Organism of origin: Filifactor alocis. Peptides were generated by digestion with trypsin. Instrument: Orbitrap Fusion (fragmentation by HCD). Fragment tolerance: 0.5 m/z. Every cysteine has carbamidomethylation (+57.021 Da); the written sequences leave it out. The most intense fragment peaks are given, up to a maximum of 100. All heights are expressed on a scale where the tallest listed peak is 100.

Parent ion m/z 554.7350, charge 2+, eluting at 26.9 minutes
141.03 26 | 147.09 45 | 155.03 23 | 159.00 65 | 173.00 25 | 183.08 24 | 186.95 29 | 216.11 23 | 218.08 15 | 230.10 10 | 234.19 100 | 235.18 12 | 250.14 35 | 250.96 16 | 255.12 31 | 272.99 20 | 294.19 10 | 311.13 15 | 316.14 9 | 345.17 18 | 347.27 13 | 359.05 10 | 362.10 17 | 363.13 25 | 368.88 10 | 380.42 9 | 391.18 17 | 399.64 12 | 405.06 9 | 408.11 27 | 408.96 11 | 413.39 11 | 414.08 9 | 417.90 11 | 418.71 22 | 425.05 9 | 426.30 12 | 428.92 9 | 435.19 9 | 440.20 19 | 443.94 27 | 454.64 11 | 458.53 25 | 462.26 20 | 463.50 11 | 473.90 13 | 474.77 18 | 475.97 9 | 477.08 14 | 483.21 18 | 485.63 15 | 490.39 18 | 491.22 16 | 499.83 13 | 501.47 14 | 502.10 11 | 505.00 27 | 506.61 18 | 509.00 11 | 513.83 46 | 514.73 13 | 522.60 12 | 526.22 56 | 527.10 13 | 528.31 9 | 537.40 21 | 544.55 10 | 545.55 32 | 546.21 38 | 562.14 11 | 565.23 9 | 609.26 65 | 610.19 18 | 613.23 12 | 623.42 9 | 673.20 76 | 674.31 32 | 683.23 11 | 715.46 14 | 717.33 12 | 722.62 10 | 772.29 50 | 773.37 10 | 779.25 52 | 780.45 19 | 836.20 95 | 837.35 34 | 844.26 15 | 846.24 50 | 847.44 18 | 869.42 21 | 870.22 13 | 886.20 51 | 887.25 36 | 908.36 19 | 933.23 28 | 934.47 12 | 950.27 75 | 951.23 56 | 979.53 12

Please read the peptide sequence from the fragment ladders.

The precursor sits at m/z 554.7350 with charge 2+, so the neutral mass is 1107.455 Da.

y series, C-terminal residue first, counted from water plus a proton (19.018):
y1 147.09: +128.07 = K/Q
y2 234.19: +87.10 = S
y3 363.13: +128.94 = E
y4 526.22: +163.09 = Y
y5 673.20: +146.98 = possibly F, or M(+15.99)
y6 836.20: +163.00 = Y
y7 950.27: +114.07 = N
Gap from the last y ion to MH+: 158.19 = perhaps A + S, or G + T (order unknown)

Start at 1.007 (a proton) and follow the b series from the N-terminus:
b2 159.00: +157.99 = perhaps A + S, or G + T (order unknown)
b3 272.99: +113.99 = N

Combined: <157.99>NY<146.98>YES(K/Q). These steps give only the mass of each gap.

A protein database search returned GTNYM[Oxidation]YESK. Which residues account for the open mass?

157.99 Da is GT, whose residues add up to 158.069.
146.98 Da is M[Oxidation], whose residues add up to 147.035.
Peptide mass: 1107.454 Da (calculated).

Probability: 0.99
Peak labels: b2-H2O 141.03; y1 147.09; b2 159.00; y2-H2O 216.11; y2 234.19; b3-H2O 255.12; b3 272.99; y3 363.13; y4 526.22; y4+i 527.10; parent-H2O^2 546.21; y5 673.20; y5+i 674.31; y6 836.20; y6+i 837.35; y7 950.27; y7+i 951.23